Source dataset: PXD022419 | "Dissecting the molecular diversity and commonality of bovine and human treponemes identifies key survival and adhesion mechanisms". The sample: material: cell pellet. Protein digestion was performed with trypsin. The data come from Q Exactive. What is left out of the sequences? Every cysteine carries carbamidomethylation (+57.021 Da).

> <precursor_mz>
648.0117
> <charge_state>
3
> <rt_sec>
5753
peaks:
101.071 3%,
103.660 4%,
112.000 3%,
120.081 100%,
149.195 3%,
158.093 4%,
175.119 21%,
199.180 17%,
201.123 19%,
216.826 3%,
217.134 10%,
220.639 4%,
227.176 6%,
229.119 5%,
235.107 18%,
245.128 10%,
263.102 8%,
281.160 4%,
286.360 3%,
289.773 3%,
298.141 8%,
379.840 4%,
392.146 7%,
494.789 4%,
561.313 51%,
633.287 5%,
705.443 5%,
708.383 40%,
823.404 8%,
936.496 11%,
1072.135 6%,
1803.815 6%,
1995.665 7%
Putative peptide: IIDFEQFILDFPFAAR - 90%
PTMs: none | Bond coverage: 6 of 15
Annotation: 175.119: y1 | 561.313: y5 | 281.160: y5++ | 708.383: y6 | 823.404: y7 | 936.496: y8 | 227.176: b2 | 158.093: y1-NH3 | 199.180: a2 | 201.123: internal ID-CO | 217.134: internal FP-CO | 229.119: internal ID | 235.107: internal DF-CO | 245.128: internal FP | 263.102: internal DF | 392.146: internal DFE | 101.071: immonium Q | 120.081: immonium F